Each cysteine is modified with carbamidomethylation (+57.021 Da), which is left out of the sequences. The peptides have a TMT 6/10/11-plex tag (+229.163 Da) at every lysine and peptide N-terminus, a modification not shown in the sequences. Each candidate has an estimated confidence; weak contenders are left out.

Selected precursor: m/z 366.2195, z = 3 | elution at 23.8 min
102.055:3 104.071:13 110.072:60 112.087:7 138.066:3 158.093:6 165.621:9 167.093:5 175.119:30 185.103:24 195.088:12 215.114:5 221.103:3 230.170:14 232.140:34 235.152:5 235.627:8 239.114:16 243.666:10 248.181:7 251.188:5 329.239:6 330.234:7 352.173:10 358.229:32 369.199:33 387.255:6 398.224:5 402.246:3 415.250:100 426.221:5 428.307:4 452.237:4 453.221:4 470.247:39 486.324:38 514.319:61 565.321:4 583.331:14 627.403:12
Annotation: 175.12 (y1 +R), 232.14 (y2 +G), 369.20 (y3 +H), 185.10 (y3(2+)), 470.25 (y4 +T), 235.63 (y4(2+)), 583.33 (y5 +L), 358.23 (b1 +Q), 415.25 (b2 +G), 514.32 (b3 +V), 627.40 (b4 +L), 158.09 (y1-17), 215.11 (y2-17), 352.17 (y3-17), 452.24 (y4-18), 453.22 (y4-17), 565.32 (y5-18), 398.22 (b2-17), 330.23 (a1), 387.26 (a2), 486.32 (a3), 167.09 (HG-28 internal), 195.09 (HG internal), 221.10 (TH-18 internal), 239.11 (TH internal), 110.07 (imm. H), 112.09 (imm. R-17), 230.17 (whole tag)
Interpretation: QGVLTHGR
Confidence: very high
Chemical formula: C44[13C]4H82N15[15N]O13; Precursor error: +1.4 ppm; Cleavages seen: 7 of 7; From protein: Small ribosomal subunit protein eS6 (RPS6, P62753); Residues: 65-72; Organism: Homo sapiens; Residues the ladder does not order: none

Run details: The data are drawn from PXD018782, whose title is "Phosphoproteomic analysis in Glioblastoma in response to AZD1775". The sample was taken from Homo sapiens. The digesting enzyme was trypsin. Fragmentation | HCD.